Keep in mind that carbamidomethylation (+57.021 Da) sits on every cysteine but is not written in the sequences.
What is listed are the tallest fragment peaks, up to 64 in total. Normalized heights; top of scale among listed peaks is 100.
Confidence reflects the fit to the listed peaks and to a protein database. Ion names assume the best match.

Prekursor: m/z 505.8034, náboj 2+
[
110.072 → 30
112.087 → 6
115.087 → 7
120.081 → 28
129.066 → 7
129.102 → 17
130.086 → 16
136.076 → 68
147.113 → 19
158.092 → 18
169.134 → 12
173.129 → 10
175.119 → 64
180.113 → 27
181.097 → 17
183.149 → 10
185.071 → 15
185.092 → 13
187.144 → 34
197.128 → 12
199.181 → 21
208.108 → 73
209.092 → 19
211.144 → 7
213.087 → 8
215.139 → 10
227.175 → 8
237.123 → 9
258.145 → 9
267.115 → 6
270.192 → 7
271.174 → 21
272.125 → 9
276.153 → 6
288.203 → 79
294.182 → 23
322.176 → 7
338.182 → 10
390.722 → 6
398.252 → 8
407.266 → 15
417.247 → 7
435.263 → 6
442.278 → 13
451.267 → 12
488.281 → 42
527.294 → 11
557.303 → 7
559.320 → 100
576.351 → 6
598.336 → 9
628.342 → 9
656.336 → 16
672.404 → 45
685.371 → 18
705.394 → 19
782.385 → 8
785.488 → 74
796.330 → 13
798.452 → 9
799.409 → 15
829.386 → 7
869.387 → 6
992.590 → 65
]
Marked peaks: 175.119: y1 +R, 288.203: y2 +L, 417.247: y3 +E, 488.281: y4 +A, 559.320: y5 +A, 672.404: y6 +L, 785.488: y7 +L, 158.092: y1-NH3, 270.192: y2-H2O, 271.174: y2-NH3, 208.108: b2-H2O, 209.092: b2-NH3, 322.176: b3-NH3, 435.263: b4-NH3, 576.351: b6-H2O, 705.394: b7-H2O, 183.149: internal PL-CO, 199.181: internal LL-CO, 211.144: internal PL, 227.175: internal LL, 272.125: internal AAE, 112.087: immonium R-NH3
Best match: QPLLAAELR
P(correct): 99%
Modifications: none; Precursor error: +0.2 ppm; Intensity explained: 50%; Backbone bonds with an ion: 7 of 8; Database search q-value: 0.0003; Taxon: Spodoptera frugiperda

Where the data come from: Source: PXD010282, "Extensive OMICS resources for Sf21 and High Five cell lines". Species listed for the study: Spodoptera frugiperda and Trichoplusia ni. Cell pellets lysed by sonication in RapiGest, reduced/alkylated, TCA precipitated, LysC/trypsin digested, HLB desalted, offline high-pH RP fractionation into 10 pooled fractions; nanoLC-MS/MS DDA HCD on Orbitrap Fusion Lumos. Sample details: strain: Sf21; material: cells; extract: tryptic peptides, high pH reversed-phase prefractionated; method: MaxQuant Andromeda peak list, HCD FTMS. The protein sample was treated with trypsin for digestion. Charge deconvolution was applied to those fragments whose charge was readable.